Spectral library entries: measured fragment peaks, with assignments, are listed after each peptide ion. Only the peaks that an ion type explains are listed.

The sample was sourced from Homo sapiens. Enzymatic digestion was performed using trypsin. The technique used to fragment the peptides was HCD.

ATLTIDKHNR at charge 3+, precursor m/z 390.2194
mz 883.476 intens 187 (y_7)
mz 866.449 intens 15 (y_7-NH3)
mz 782.426 intens 302 (y_6)
mz 669.343 intens 695 (y_5)
mz 652.318 intens 37 (y_5-NH3)
mz 554.314 intens 433 (y_4)
mz 549.307 intens 224 (y_9++)
mz 540.301 intens 104 (y_9-H2O++)
mz 537.290 intens 29 (y_4-NH3)
mz 498.783 intens 721 (y_8++)
mz 489.777 intens 168 (y_8-H2O++)
mz 442.241 intens 999 (y_7++)
mz 433.236 intens 143 (y_7-H2O++)
mz 426.221 intens 483 (y_3)
mz 409.194 intens 40 (y_3-NH3)
mz 384.216 intens 34 (precursor-H2O+++)
mz 382.710 intens 44 (y_6-H2O++)
mz 335.175 intens 155 (y_5++)
mz 332.858 intens 15 (y_8+++)
mz 330.167 intens 65 (int(TID))
mz 326.171 intens 45 (y_5-H2O++)
mz 316.187 intens 15 (int(TLT))
mz 298.177 intens 29 (int(TLT-H2O))
mz 289.162 intens 129 (y_2)
mz 277.661 intens 132 (y_4++)
mz 269.148 intens 35 (y_4-NH3++)
mz 268.165 intens 54 (b_3-H2O)
mz 244.129 intens 65 (int(DK))
mz 215.139 intens 247 (int(TL))
mz 213.614 intens 62 (y_3++)
mz 197.128 intens 123 (int(TL-H2O))
mz 187.144 intens 675 (int(TL-CO))
mz 175.119 intens 110 (y_1)
mz 173.092 intens 228 (b_2)
mz 155.081 intens 44 (b_2-H2O)
mz 145.097 intens 312 (a_2)
mz 110.072 intens 22 (Imm-H)
Estimated probability: 99%

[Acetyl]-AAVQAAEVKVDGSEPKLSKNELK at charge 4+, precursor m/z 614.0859
mz 1056.642 intens 105 (y_9)
mz 836.462 intens 87 (y_15++)
mz 831.500 intens 143 (y_7)
mz 772.419 intens 122 (y_14++)
mz 722.887 intens 108 (y_13++)
mz 528.825 intens 145 (y_9++)
mz 284.160 intens 109 (b_3)
mz 272.124 intens 74 (int(AAE))
mz 260.197 intens 124 (y_2)
mz 256.166 intens 90 (a_3)
mz 185.092 intens 224 (b_2)
mz 147.113 intens 269 (y_1)
mz 130.086 intens 175 (y_1-NH3)
mz 129.102 intens 999 (y_1-H2O)
mz 114.055 intens 80 (b_1)
mz 102.055 intens 130 (Imm-E)
mz 101.072 intens 144 (Imm-Q)
Estimated probability: 99%

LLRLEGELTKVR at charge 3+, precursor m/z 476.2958
mz 811.465 intens 774 (b_7)
mz 802.472 intens 39 (y_7)
mz 783.472 intens 380 (a_7)
mz 682.426 intens 372 (b_6)
mz 657.389 intens 167 (y_11++)
mz 648.890 intens 72 (y_11-NH3++)
mz 625.400 intens 180 (b_5)
mz 616.415 intens 275 (y_5)
mz 600.861 intens 54 (y_10++)
mz 592.350 intens 65 (y_10-NH3++)
mz 503.330 intens 999 (y_4)
mz 486.305 intens 43 (y_4-NH3)
mz 406.233 intens 48 (b_7++)
mz 402.286 intens 421 (y_3)
mz 383.277 intens 186 (b_3)
mz 366.248 intens 57 (b_3-NH3)
mz 274.187 intens 316 (y_2)
mz 257.161 intens 50 (y_2-NH3)
mz 252.169 intens 47 (y_4++)
mz 230.150 intens 76 (int(TK))
mz 215.139 intens 79 (int(LT))
mz 212.141 intens 38 (int(TK-H2O))
mz 199.180 intens 181 (a_2)
mz 187.144 intens 295 (int(LT-CO))
mz 187.072 intens 58 (int(EG))
mz 175.119 intens 732 (y_1)
mz 159.077 intens 68 (int(EG-CO))
mz 158.092 intens 59 (y_1-NH3)
mz 112.087 intens 80 (Imm-R-NH3)
mz 102.056 intens 259 (Imm-E)
Estimated probability: 99%